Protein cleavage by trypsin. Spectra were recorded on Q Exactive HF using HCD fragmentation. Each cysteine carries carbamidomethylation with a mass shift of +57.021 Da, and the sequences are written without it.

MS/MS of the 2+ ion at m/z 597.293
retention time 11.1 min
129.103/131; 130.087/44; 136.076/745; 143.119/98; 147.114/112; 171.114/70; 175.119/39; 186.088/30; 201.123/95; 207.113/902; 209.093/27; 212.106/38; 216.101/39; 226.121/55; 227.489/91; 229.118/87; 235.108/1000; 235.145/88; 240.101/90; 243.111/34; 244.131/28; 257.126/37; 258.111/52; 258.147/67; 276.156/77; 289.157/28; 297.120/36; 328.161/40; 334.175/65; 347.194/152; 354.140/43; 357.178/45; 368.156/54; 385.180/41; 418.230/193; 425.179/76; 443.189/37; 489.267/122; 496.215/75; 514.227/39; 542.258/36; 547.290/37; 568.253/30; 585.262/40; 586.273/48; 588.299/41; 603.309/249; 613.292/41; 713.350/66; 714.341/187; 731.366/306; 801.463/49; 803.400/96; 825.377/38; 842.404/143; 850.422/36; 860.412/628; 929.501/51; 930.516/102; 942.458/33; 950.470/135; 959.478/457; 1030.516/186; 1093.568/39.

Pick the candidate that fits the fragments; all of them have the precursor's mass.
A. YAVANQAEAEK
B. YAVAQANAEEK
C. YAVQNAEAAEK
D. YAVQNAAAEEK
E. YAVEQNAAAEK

Answer: E
The number of matched b and y ions is 8 for A, 7 for B, 9 for C, 7 for D and 12 for E.

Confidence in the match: confident, 99%
Peak assignments:
129.103  y1-H2O
130.087  y1-NH3
136.076  imm(Y)
143.119  int. AV-CO
147.114  y1
171.114  int. AV
186.088  int. NA
201.123  int. VE-CO
207.113  a2
229.118  int. VE
235.108  b2
243.111  int. QN
257.126  int. NAA
258.111  int. EQ
258.147  y2-H2O
276.156  y2
328.161  int. NAAA
334.175  b3
347.194  y3
357.178  y7-H2O++
385.180  int. QNAA
418.230  y4
443.189  int. EQNA
489.267  y5
603.309  y6
713.350  y7-H2O
714.341  y7-NH3
731.366  y7
842.404  y8-H2O
860.412  y8
942.458  y9-NH3
959.478  y9
1030.516  y10